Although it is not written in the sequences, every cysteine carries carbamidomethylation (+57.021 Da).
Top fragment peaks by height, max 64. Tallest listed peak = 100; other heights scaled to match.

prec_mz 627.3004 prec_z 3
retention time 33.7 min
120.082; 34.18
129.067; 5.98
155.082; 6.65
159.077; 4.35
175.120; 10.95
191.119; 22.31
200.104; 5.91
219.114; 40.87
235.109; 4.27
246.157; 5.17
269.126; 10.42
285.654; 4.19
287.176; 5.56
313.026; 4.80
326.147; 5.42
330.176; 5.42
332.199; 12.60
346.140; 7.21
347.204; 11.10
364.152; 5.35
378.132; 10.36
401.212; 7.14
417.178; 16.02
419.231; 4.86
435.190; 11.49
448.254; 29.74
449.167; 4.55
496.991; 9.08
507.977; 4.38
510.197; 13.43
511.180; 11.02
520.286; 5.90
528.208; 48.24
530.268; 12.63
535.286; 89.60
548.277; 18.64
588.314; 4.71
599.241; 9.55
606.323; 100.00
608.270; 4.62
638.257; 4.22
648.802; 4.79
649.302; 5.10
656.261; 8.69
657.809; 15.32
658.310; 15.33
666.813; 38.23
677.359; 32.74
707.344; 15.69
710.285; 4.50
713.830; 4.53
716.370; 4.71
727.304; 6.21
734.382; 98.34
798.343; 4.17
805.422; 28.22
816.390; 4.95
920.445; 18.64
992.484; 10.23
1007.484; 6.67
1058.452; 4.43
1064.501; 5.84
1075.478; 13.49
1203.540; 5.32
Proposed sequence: FALSEPGNGSDAGAASTTAR
Estimated confidence: high
Mods: none
Calculated mass: 1878.8708 Da
Matched intensity: 79%
Bonds covered: 16 of 19
Neutral mass: 1878.879 Da
Marked peaks:
120.082	imm(F)
129.067	int. AG
155.082	int. PG
159.077	int. AS
175.120	y1
191.119	a2
200.104	int. AGA
219.114	b2
246.157	y2
269.126	int. PGN
326.147	int. PGNG
330.176	y3-NH3
332.199	b3
347.204	y3
419.231	b4
448.254	y4
528.208	int. PGNGSD
530.268	b5-H2O
535.286	y5
548.277	b5
588.314	y6-H2O
606.323	y6
657.809	y15-H2O++
658.310	y15-H2O++ M+1
666.813	y15++
677.359	y7
716.370	y8-H2O
734.382	y8
805.422	y9
816.390	b8
920.445	y10
1007.484	y11
1058.452	b11-NH3
1064.501	y12
1075.478	b11
1203.540	b13

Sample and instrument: The origin of the sample is Homo sapiens. Peptide fragmentation: HCD.